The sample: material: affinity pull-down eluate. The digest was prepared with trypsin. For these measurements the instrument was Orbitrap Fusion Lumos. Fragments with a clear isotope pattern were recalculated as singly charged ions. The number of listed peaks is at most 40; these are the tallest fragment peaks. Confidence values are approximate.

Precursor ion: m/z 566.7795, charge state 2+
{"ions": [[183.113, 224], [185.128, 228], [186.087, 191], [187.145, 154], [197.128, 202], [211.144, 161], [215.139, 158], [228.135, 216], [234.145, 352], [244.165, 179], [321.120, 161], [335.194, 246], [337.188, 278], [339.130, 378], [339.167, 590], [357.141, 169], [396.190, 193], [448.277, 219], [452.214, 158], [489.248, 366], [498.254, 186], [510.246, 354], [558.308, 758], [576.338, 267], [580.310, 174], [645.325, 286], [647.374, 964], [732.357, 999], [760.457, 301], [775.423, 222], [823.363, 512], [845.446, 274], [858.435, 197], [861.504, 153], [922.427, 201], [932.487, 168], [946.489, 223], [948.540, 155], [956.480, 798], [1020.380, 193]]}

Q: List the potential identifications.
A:
1) EGTLSFSTYK	very high

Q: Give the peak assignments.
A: y6 = 732.357 | y5 = 645.325 | y7 = 845.446 | y8 = 946.489 | y4 = 498.254

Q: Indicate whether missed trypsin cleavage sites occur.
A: None.

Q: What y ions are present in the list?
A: y4, y5, y6, y7 and y8.

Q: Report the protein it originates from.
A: ATP-dependent helicase ULS1 (ULS1, Q08562), residues 630 to 639.